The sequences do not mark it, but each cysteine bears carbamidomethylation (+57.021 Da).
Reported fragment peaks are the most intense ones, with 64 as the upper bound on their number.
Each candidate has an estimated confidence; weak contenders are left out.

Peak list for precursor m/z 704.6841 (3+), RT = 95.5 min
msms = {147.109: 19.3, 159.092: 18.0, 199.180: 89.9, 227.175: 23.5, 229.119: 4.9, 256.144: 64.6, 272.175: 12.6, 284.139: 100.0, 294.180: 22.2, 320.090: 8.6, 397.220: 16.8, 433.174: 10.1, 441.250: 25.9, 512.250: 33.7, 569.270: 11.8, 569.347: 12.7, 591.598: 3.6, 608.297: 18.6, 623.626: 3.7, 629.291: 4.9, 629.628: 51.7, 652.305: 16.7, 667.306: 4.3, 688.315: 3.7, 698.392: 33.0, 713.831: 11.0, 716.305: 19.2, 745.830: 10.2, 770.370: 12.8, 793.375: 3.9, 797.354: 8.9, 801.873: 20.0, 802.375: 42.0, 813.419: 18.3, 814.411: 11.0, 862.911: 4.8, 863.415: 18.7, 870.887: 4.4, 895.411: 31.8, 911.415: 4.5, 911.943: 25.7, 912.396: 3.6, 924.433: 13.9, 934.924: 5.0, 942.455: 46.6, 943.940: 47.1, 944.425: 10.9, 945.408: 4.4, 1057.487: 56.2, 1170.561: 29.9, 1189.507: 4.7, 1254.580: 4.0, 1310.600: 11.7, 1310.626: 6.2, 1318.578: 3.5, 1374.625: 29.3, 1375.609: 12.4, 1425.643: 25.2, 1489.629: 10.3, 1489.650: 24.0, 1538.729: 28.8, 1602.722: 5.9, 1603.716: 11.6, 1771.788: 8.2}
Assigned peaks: 294.180 y2 +FK, 441.250 y3 +F, 569.347 y4 +K, 698.392 y5 +E, 813.419 y6 +D, 942.455 y7 +E, 1057.487 y8 +D, 1170.561 y9 +L, 1374.625 y11 +GM(+15.99), 1489.650 y12 +D, 1602.722 y13 +L, 801.873 y13 2+, 629.291 y15 3+ +PW, 227.175 b2 +LL, 924.433 y7-H2O, 1310.626 y11-CH4SO, 1538.729 y13-CH4SO, 1771.788 y14-NH3, 934.924 y15-NH3 2+, 199.180 a2, 320.090 int(DGM(+15.99)), 397.220 int(LPW), 433.174 int(LDGM(+15.99)), 512.250 int(PWLD), 569.270 int(PWLDG), 716.305 int(PWLDGM(+15.99)), 159.092 immonium W
Best candidate: LLPWLDGM(+15.99)LDEDEKFFK (prob. 0.99)
Modifications: oxidation on M8; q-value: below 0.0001; Protein match: Fructose-bisphosphate aldolase (SMACR_08213, A0A8S8ZDL3); Location: 118-134; Species: Sordaria macrospora; Precursor neutral mass: 2111.030 Da

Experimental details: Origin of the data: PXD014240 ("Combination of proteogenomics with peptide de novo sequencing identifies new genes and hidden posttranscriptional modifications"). The origin of the sample is Sordaria macrospora. Recorded for this sample: strain: R19027 (wild type); genotype: wild type; genome: PRJNA391581; material: mycelium; time: 7 days; medium: BMM liquid medium; method: trypsin digestion, pH 8. The peptides come from proteins digested with trypsin.